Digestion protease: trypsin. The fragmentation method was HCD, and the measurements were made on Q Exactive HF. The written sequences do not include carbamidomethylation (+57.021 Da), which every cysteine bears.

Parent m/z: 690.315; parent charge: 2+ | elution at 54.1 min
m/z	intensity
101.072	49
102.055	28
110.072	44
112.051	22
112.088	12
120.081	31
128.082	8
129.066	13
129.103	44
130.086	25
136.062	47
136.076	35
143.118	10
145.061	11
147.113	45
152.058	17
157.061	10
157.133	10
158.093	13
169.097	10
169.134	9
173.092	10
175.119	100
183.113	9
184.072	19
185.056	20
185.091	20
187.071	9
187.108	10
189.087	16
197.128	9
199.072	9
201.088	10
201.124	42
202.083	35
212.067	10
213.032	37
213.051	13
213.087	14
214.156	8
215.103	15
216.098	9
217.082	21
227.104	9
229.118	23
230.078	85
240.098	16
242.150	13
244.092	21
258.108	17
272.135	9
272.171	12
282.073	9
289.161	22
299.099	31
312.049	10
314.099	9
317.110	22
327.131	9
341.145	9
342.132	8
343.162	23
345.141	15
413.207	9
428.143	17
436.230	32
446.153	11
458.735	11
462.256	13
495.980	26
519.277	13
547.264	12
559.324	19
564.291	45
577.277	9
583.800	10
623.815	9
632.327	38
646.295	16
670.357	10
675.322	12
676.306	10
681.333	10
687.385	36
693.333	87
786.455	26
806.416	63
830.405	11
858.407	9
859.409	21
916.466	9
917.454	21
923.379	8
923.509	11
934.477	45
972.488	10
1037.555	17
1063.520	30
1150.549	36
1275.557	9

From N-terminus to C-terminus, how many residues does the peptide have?
Residue count: 11.

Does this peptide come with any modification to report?
No modification to report.

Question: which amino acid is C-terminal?
Residue: arginine (R).

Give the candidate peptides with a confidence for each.
NDSEQIEQFNR
Assignment confidence: 99%

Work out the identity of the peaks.
ion	m/z
immonium Q	101.072
immonium E	102.055
immonium R-NH3	112.088
immonium F	120.081
y1-NH3	158.093
y1	175.119
a2	202.083
b2-H2O	212.067
b2-NH3	213.051
b2	230.078
y2-NH3	272.135
y2	289.161
b3-H2O	299.099
b3	317.110
internal SEQ-H2O	327.131
internal SEQ	345.141
b4-H2O	428.143
y3	436.230
b4	446.153
y7-H2O²⁺	458.735
y4-NH3	547.264
y4	564.291
y5-H2O	675.322
y5-NH3	676.306
y5	693.333
y6	806.416
y7-H2O	916.466
y7-NH3	917.454
y7	934.477
y8	1063.520
y9	1150.549

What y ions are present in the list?
y1, y2, y3, y4, y5, y6, y7, y8 and y9.

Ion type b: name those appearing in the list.
b2, b3 and b4.

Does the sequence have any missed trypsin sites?
Count: 0.

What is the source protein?
Cation efflux protein cytoplasmic domain-containing protein (CELE_R02F11.3, Q5ZR77, Caenorhabditis elegans), residues 97 to 107.